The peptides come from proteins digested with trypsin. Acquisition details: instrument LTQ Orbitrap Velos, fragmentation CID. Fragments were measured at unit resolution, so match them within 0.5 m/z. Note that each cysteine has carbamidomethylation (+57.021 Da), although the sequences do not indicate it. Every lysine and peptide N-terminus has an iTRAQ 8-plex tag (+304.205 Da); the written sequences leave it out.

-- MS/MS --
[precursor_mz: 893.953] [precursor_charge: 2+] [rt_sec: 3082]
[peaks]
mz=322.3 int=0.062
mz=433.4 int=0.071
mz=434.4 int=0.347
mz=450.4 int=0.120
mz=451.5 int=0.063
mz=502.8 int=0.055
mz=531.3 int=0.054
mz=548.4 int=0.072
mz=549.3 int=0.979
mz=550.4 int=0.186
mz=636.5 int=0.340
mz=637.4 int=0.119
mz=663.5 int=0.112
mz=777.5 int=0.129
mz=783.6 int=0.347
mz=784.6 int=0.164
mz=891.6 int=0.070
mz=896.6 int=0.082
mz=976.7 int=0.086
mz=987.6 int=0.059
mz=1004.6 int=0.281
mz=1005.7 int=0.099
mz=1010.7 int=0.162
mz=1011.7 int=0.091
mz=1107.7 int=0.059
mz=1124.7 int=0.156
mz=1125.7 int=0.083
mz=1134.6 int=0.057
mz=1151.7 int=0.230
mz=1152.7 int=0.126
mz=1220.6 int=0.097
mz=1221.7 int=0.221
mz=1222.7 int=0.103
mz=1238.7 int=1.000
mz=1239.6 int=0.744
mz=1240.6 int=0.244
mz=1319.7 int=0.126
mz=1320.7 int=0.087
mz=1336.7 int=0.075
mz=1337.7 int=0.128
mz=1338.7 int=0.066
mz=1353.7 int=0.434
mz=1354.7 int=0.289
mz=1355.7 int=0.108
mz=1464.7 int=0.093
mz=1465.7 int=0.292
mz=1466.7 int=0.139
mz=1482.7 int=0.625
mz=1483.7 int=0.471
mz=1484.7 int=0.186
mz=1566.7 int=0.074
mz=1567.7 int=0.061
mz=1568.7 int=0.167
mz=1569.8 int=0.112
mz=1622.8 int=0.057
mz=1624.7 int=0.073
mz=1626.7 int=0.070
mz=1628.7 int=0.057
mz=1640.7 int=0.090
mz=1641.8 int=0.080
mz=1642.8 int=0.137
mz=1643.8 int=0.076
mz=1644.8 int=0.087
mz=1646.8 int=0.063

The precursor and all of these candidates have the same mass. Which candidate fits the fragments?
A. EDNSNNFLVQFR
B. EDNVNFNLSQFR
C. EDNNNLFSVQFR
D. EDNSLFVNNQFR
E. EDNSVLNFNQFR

Candidate C: EDNNNLFSVQFR.

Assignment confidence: high
Matched peaks: 1238.7 (y10), 549.3 (b2 or y4), 1239.6 (y10 13C), 1353.7 (y11), 434.4 (b1), 783.6 (y6), 636.5 (y5), 1465.7 (b10), 1354.7 (y11 13C), 1004.6 (b6), 1151.7 (b7), 1221.7 (b8-NH3 or y10-NH3), 784.6 (y6 13C), 1010.7 (y8), 1124.7 (y9), 1466.7 (b10 13C), 777.5 (b4), 1337.7 (b9), 1319.7 (b9-H2O), 1152.7 (b7 13C), 450.4 (y3), 637.4 (y5 13C), 663.5 (b3), 1005.7 (b6 13C), 1220.6 (b8-H2O), 1011.7 (y8 13C), 1125.7 (y9 13C), 896.6 (y7), 1336.7 (y11-NH3), 433.4 (y3-NH3), 891.6 (b5), 1338.7 (b9 13C), 322.3 (y2), 987.6 (b6-NH3), 1107.7 (y9-NH3), 1134.6 (b7-NH3), 531.3 (b2-H2O)